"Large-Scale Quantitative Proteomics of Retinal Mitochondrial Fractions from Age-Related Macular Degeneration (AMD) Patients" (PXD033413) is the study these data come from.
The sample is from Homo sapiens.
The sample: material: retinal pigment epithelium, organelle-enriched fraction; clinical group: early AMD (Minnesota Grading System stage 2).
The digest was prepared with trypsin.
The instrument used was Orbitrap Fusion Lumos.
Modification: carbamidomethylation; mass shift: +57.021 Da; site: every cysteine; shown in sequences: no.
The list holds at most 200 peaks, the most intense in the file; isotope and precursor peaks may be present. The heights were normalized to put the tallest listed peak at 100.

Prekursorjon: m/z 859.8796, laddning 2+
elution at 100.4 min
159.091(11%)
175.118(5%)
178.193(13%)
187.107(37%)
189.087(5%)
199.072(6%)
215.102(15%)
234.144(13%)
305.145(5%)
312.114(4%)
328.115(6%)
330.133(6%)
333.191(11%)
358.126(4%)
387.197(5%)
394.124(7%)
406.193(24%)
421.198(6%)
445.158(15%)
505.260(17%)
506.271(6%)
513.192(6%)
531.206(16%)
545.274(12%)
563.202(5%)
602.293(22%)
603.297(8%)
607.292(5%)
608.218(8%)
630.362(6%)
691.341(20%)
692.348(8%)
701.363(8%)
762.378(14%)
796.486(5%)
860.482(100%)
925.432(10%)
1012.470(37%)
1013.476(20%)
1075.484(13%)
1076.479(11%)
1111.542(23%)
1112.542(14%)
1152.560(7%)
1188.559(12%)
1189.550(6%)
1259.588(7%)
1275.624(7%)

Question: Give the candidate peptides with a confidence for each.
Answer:
- DVN[Deamidated]DYVSYAWVGDSK (confident)

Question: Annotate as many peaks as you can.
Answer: imm. W 159.091, a2+ 187.107, b2+ 215.102, y2+ 234.144, b3+ 330.133, N[Deamidated]DY internal 394.124, y4+ 406.193, b4+ 445.158, y5+ 505.260, b5+ 608.218, y6+ 691.341, y6+ 13C 692.348, y7+ 762.378, y8+ 925.432, y9+ 1012.470, y9+ 13C 1013.476, y10+ 1111.542, y10+ 13C 1112.542